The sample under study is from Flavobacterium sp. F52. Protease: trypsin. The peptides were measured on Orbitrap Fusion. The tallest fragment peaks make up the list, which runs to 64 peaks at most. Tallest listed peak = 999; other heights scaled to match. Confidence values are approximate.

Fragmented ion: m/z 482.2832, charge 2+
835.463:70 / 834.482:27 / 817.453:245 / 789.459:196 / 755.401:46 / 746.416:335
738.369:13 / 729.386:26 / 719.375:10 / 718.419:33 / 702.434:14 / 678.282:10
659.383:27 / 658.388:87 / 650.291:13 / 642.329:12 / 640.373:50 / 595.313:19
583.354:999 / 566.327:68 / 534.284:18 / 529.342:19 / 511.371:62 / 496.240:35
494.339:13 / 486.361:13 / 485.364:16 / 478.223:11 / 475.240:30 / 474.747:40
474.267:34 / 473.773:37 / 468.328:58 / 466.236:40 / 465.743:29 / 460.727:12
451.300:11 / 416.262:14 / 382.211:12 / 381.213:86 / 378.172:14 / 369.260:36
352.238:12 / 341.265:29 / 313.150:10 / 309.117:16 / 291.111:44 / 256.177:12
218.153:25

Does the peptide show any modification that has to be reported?
No, nothing to report.

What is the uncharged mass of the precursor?
962.552 Da, calculated as (m/z − 1.00728) × 2.

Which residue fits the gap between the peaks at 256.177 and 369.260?
Between the peaks lies a gap of 113.083, matching leucine or isoleucine (L/I), for which the residue mass is 113.084.

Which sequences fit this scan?
RVIVDYAK
Match probability: 99%
Other contenders: none

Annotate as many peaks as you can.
{"218.15": "y2", "256.18": "b2", "341.27": "a3", "352.24": "b3-NH3", "369.26": "b3", "381.21": "y3", "451.30": "b4-NH3", "468.33": "b4", "473.77": "precursor-NH3++", "478.22": "y4-H2O", "496.24": "y4", "566.33": "b5-NH3", "583.35": "b5", "595.31": "y5", "718.42": "a6", "729.39": "b6-NH3", "746.42": "b6", "789.46": "y7-H2O", "817.45": "b7"}